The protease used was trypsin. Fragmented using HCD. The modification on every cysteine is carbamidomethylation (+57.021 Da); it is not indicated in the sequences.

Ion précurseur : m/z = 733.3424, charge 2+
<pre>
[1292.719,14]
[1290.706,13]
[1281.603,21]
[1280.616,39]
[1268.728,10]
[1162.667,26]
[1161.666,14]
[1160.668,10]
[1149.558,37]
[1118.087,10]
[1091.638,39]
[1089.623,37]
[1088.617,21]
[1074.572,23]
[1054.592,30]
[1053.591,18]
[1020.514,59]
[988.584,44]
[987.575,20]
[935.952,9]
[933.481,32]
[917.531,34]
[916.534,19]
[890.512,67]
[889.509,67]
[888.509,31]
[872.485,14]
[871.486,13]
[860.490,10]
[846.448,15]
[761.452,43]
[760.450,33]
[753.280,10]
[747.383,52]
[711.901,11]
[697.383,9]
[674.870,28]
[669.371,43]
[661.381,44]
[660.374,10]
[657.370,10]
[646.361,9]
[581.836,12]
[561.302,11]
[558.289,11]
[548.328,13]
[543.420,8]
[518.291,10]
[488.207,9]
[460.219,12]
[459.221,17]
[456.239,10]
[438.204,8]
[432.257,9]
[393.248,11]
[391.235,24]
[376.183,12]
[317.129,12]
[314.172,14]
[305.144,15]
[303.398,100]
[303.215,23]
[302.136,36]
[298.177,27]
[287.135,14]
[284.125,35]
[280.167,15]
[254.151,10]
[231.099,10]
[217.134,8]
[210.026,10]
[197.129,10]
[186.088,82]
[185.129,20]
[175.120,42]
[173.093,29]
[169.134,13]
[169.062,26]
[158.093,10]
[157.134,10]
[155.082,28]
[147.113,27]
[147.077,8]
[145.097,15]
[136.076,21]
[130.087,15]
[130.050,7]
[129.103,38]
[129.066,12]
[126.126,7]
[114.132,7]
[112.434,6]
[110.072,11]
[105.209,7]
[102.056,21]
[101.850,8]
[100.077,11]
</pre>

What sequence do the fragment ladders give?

Precursor: m/z 733.3424; charge: 2+; neutral mass: 1464.670 Da.

Stepping through the y ions from the C-terminus, beginning from water plus a proton (19.018):
y1 175.120: +156.102 = R
y2 303.215: +128.095 = K
y3 432.257: +129.042 = E
y4 561.302: +129.045 = E
y5 747.383: +186.081 = W
y6 846.448: +99.065 = V
y7 933.481: +87.033 = S
y8 1020.514: +87.033 = S
y9 1149.558: +129.044 = E
Between the last y ion and the whole peptide (MH+): 316.12 = possibly C(+57.02) + R

The b-ion series, read from the N-terminus, with a start of 1.007 (one proton):
b2 186.088: +185.081 = possibly A + N, or G + Q
b3 317.129: +131.041 = M

Partial sequence: [185.081 Da]MESSVWEEKR.

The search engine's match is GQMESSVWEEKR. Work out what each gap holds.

185.081 Da is GQ, whose residues add up to 185.080.
Peptide mass: 1464.667 Da (calculated).

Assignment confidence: confident, 99%
Peak annotations: {"102.056": "imm. E", "158.093": "a2", "169.062": "b2-NH3", "175.120": "y1", "186.088": "b2", "303.215": "y2", "317.129": "b3", "432.257": "y3", "460.219": "internal SSVW", "561.302": "y4", "747.383": "y5", "846.448": "y6", "933.481": "y7", "1020.514": "y8", "1149.558": "y9"}